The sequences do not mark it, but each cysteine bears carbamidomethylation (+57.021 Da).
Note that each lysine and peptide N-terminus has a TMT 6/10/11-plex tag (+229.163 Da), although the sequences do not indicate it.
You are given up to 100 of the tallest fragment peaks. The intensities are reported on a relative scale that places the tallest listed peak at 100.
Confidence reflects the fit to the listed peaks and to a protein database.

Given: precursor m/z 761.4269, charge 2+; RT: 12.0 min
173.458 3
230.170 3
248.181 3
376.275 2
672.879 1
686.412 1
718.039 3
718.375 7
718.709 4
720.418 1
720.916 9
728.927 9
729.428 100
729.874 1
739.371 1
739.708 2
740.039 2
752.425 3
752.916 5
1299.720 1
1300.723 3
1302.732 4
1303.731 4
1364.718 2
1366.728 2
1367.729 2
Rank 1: AM(ox)REENGLK, probability 60%
Identified fragments:
| m/z | ion |
|---|---|
| 376.275 | y1 +K |
| 729.428 | parent-CH4SO 2+ |
| 752.425 | parent-H2O 2+ |
| 752.916 | parent-NH3 2+ |
| 230.170 | cleaved tag |

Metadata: Sample origin: Homo sapiens. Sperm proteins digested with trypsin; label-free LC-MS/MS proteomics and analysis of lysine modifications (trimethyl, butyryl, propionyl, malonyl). Sample conditions: material: sperm from semen; clinical group: normal. Proteolysis: trypsin. Data were collected with HCD fragmentation on Orbitrap Fusion.